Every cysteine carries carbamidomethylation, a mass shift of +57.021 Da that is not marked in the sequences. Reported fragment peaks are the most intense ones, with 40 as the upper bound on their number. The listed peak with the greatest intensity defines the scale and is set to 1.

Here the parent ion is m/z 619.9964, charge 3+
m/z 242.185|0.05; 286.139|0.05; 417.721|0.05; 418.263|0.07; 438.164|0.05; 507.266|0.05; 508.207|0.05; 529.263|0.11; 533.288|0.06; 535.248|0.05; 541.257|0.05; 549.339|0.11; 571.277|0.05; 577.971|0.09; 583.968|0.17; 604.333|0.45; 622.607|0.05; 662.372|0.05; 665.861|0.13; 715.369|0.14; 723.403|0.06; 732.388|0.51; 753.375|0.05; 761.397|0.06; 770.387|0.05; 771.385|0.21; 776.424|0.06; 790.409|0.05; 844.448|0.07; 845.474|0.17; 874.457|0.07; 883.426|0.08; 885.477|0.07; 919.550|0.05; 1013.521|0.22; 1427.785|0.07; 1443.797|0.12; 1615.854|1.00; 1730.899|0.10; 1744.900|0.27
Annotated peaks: 1615.854 y15, 732.388 y7, 604.333 y6, 1744.900 y16, 1013.521 b9, 771.385 b7, 845.474 y8, 715.369 y7-NH3, 665.861 y12(2+), 1443.797 y13, 418.263 y4, 533.288 y5, 286.139 internal GDL, 753.375 b7-H2O, 507.266 b9(2+), 242.185 y2-H2O
Possible identities: {"LEGDLKDLELQADSAIK": 0.99}
Calculated monoisotopic mass: 1856.9731 Da; From protein: Myosin-11 (Myh11, O08638); Taxon: Mus musculus; Precursor neutral mass: 1856.967 Da; Stretches of unproven order: G3-D4, K6-D7, L8-E9, S14-K17

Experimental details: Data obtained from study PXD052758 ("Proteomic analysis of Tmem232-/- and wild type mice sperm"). Sample: Mus musculus. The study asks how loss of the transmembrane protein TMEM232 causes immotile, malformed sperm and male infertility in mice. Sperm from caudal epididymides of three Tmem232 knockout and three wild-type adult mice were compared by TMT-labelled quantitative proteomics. Proteolysis: trypsin. The mass spectrometer was timsTOF Pro. Processing: isotope clusters collapsed and converted to charge 1; other peaks left as measured.